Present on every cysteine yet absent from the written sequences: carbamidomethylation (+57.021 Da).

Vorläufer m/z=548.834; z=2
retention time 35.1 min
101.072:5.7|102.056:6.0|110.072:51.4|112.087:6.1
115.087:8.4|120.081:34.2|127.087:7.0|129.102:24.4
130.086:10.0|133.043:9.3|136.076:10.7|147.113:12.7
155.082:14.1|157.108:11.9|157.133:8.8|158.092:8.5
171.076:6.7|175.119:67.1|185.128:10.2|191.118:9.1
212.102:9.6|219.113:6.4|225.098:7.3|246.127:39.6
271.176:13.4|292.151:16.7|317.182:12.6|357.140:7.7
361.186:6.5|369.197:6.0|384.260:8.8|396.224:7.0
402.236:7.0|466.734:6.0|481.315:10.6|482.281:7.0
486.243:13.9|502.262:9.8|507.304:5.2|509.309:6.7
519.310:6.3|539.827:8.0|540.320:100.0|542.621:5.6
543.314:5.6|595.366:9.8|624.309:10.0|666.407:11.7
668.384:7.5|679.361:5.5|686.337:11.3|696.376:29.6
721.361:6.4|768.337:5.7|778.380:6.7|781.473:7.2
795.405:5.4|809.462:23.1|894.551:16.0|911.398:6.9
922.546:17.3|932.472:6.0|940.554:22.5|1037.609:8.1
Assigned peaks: 175.119 y(1), 940.554 y(10), 486.243 b(6), 292.151 b(7)++, 696.376 b(8), 809.462 b(9), 922.546 b(10), 157.108 y(1)-H2O, 158.092 y(1)-NH3, 271.176 y(2)-NH3, 384.260 y(3)-NH3, 668.384 a(8), 781.473 a(9), 894.551 a(10), 539.827 precursor-H2O++, 540.320 precursor-NH3++, 112.087 imm R-NH3
Likeliest peptide: RGGSGAPILLR
Confidence in the match: 99%
Modifications: none; Share of listed intensity explained: 43%; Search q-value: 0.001; Protein: Persulfide dioxygenase ETHE1, mitochondrial (ETHE1, O95571); Location: 16-26; Measured neutral mass: 1095.653 Da; Cleavage: one end was not made by the enzyme

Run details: The sample analysed here came from Homo sapiens. Conditions of this sample: material: tumor tissue; clinical group: papillary craniopharyngioma. Enzymatic digestion was performed using trypsin. Setup: Q Exactive Plus, HCD.